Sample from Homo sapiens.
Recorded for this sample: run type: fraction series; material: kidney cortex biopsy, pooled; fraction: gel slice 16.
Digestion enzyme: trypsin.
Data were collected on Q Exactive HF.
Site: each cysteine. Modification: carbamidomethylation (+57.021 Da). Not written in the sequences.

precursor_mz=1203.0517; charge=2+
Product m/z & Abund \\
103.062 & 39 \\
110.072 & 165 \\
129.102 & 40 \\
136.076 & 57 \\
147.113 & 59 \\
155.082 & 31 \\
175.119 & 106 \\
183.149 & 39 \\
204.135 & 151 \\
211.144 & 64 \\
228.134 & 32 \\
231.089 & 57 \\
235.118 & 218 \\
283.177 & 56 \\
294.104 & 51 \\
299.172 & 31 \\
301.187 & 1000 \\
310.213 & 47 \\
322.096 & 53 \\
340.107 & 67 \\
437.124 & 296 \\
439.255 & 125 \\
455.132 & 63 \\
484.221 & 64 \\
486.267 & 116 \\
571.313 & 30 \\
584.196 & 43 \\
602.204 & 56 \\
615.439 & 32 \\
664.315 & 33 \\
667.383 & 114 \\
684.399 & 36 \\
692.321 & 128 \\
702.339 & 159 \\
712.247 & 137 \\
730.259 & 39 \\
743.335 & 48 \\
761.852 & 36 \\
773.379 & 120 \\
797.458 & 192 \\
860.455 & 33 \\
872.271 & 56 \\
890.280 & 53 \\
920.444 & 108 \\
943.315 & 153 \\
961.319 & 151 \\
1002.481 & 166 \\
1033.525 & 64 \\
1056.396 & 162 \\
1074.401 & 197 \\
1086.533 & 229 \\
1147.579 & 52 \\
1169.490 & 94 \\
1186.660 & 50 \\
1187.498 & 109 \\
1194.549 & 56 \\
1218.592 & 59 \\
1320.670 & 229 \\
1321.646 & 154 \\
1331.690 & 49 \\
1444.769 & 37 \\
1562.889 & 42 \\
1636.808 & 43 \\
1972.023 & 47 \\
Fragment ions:
m/z 147.113: y1
m/z 204.135: y2
m/z 301.187: y3
m/z 486.267: y5
m/z 702.339: y7
m/z 773.379: y8
m/z 920.444: y9
m/z 1033.525: y10
m/z 1147.579: y11
m/z 1218.592: y12
m/z 1331.690: y13
m/z 1444.769: y14
m/z 340.107: b2
m/z 455.132: b3
m/z 602.204: b4
m/z 730.259: b5
m/z 890.280: b6
m/z 961.319: b7
m/z 1074.401: b8
m/z 1187.498: b9
m/z 743.335: b12²⁺
m/z 129.102: y1-H2O
m/z 283.177: y3-H2O
m/z 322.096: b2-H2O
m/z 437.124: b3-H2O
m/z 584.196: b4-H2O
m/z 712.247: b5-H2O
m/z 872.271: b6-H2O
m/z 943.315: b7-H2O
m/z 1056.396: b8-H2O
m/z 1169.490: b9-H2O
m/z 1194.549: parent-NH3²⁺
m/z 155.082: internal PG
m/z 228.134: internal NL
m/z 299.172: internal LAN
m/z 110.072: immonium H
Candidate: [Acetyl]-CHDFQCALLANLFASEGQPGK
Probability correct: 0.85
Modified residues: acetylation on the N-terminus; Molecular formula: C104H157N29O33S2; Matched intensity: 63%; Species: Homo sapiens; Precursor neutral mass: 2404.089 Da